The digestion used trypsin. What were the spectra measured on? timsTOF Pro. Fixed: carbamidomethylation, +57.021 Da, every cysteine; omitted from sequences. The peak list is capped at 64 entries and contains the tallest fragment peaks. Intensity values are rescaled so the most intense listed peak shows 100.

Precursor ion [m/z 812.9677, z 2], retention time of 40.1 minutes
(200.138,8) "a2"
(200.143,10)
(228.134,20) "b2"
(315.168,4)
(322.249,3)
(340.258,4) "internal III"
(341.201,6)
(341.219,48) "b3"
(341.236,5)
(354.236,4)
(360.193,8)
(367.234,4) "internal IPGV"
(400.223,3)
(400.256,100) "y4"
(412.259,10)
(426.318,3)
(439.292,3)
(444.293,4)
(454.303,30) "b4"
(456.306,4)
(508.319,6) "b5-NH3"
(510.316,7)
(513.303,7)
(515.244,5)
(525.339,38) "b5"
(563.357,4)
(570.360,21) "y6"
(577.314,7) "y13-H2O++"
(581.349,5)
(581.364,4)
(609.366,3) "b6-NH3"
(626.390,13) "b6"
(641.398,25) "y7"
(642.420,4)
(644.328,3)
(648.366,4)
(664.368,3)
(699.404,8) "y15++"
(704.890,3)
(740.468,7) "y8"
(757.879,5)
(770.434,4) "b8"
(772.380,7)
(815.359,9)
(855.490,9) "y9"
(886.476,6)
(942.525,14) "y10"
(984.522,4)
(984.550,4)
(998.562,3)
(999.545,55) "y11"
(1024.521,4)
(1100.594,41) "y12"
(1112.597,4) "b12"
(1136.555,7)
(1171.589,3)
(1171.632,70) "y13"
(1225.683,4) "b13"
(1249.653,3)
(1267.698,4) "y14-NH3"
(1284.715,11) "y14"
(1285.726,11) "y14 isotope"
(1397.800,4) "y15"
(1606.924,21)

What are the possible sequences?
* NIIIATGSDVAGIPGVK (prob. 0.99)

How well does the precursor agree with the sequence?
Error in ppm: +0.8 (calculated m/z 812.9671).

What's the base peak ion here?
m/z 400.256 corresponds to y4, i.e. the last 4 residues (PGVK), charge 1+.

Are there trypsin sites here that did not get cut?
No site was missed.